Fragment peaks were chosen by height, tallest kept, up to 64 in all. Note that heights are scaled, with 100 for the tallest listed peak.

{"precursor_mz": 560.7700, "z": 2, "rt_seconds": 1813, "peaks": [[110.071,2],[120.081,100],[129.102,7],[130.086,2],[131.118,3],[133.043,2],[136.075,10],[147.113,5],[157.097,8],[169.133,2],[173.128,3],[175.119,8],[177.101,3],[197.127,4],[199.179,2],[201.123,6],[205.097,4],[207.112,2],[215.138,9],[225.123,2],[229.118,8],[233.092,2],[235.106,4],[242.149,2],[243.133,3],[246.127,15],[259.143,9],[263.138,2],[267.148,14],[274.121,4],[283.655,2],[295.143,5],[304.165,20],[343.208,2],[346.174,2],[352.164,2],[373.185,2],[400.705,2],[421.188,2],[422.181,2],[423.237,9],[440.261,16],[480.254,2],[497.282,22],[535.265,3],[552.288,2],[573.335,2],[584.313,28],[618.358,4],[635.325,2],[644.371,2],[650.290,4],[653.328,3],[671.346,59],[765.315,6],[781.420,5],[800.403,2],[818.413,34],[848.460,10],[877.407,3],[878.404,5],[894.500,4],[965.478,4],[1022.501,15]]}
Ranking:
  ELLDDLC(cam)SR (fairly high, 90%)
Share of listed intensity explained: 8%
Bonds covered: 6 of 8
Order taken from the database: E1-L2, C7-S8
Interpreted peaks: 175.119 (y1), 422.181 (y3), 535.265 (y4), 650.290 (y5), 765.315 (y6), 878.404 (y7), 243.133 (b2), 225.123 (b2-H2O), 215.138 (a2), 133.043 (Imm-C(cam))
Likely interfering peptide: VGFFSSGPPAR, 2+, precursor 561.29. Ions: 157.097 (b2), 304.165 (b3), 343.208 (y3), 440.261 (y4), 497.282 (y5), 584.313 (y6), 671.346 (y7), 818.413 (y8), 965.478 (y9), 1022.501 (y10)

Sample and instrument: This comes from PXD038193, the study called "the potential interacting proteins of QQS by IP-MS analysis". This sample is of Arabidopsis thaliana origin. Experimental condition: material: anthers; time: flower stage 12-15; genotype: QQS overexpression (35S:QQS-Flag); extract: anti-FLAG immunoprecipitation. The digestion used trypsin. Instrument: LTQ (fragmentation by HCD).